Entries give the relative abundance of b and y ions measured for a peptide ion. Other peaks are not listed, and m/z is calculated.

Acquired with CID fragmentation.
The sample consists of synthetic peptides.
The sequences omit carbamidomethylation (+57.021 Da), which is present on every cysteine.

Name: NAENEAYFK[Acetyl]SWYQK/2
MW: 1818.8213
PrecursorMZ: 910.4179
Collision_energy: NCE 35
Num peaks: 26
275.17 3 y(2)
315.13 4 b(3)
429.17 3 b(4)
438.23 26 y(3)
558.22 13 b(5)
624.31 35 y(4)
629.25 10 b(6)
711.35 100 y(5)
753.36 1 y(11)^2+
792.32 18 b(7)
817.88 13 y(12)^2+
837.37 1 b(13)^2+
853.40 3 y(13)^2+
881.45 50 y(6)
939.38 12 b(8)
1028.52 83 y(7)
1109.49 42 b(9)
1191.58 65 y(8)
1196.52 18 b(10)
1262.62 43 y(9)
1382.60 14 b(11)
1391.66 11 y(10)
1505.71 20 y(11)
1545.66 11 b(12)
1634.75 3 y(12)
1673.72 12 b(13)

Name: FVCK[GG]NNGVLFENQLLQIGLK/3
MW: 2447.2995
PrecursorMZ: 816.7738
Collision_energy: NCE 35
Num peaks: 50
247.14 3 b(2)
260.20 8 y(2)
317.22 48 y(3)
382.18 1 b(5)^2+
392.77 1 y(7)^2+
407.17 9 b(3)
430.30 49 y(4)
439.20 7 b(6)^2+
456.80 4 y(8)^2+
467.71 7 b(7)^2+
513.82 11 y(9)^2+
517.25 16 b(8)^2+
558.36 56 y(5)
573.79 8 b(9)^2+
578.34 11 y(10)^2+
647.32 18 b(10)^2+
649.31 11 b(4)
651.87 48 y(11)^2+
671.45 100 y(6)
708.42 33 y(12)^2+
711.85 32 b(11)^2+
757.95 14 y(13)^2+
763.36 14 b(5)
768.87 17 b(12)^2+
784.53 64 y(7)
786.46 17 y(14)^2+
832.90 14 b(13)^2+
843.48 7 y(15)^2+
877.40 9 b(6)
889.44 41 b(14)^2+
900.50 13 y(16)^2+
912.59 26 y(8)
934.42 5 b(7)
945.98 26 b(15)^2+
1010.01 29 b(16)^2+
1021.57 19 y(17)^2+
1026.63 46 y(9)
1033.49 48 b(8)
1066.55 81 b(17)^2+
1095.06 33 b(18)^2+
1101.59 30 y(18)^2+
1146.57 33 b(9)
1151.12 1 y(19)^2+
1151.60 50 b(19)^2+
1155.67 31 y(10)
1293.64 9 b(10)
1302.74 27 y(11)
1415.83 10 y(12)
1422.68 6 b(11)
1536.73 2 b(12)

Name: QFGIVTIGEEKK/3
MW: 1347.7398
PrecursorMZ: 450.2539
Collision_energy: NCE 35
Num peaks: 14
275.21 36 y(2)
276.13 14 b(2)
295.66 21 y(5)^2+
352.20 36 y(6)^2+
402.73 64 y(7)^2+
404.25 7 y(3)
452.26 14 y(8)^2+
533.29 7 y(4)
537.31 100 y(10)^2+
590.31 86 y(5)
601.82 14 b(11)^2+
610.85 29 y(11)^2+
703.40 36 y(6)
804.45 7 y(7)

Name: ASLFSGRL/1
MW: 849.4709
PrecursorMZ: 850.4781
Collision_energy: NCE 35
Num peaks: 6
419.23 5 b(4)
432.26 5 y(4)
579.32 10 y(5)
692.41 10 y(6)
719.38 100 b(7)
779.44 10 y(7)

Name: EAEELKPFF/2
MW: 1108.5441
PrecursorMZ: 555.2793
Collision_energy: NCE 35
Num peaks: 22
166.09 27 y(1)
201.09 29 b(2)
313.15 18 y(2)
326.20 3 y(5)^2+
330.13 11 b(3)
350.68 3 b(6)^2+
390.72 3 y(6)^2+
399.21 9 b(7)^2+
410.21 67 y(3)
455.24 30 y(7)^2+
459.17 34 b(4)
472.74 100 b(8)^2+
490.76 9 y(8)^2+
538.30 84 y(4)
572.26 50 b(5)
651.39 31 y(5)
700.35 24 b(6)
780.43 22 y(6)
797.40 16 b(7)
909.47 58 y(7)
944.47 52 b(8)
980.51 2 y(8)

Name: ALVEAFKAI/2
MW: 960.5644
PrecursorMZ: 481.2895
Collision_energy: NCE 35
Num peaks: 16
185.13 41 b(2)
203.14 50 y(2)
239.65 10 y(4)^2+
284.20 38 b(3)
331.23 21 y(3)
380.22 9 b(7)^2+
389.23 100 y(7)^2+
413.24 30 b(4)
415.74 23 b(8)^2+
445.77 14 y(8)^2+
549.34 72 y(5)
631.34 22 b(6)
678.38 94 y(6)
759.44 61 b(7)
777.45 69 y(7)
830.48 95 b(8)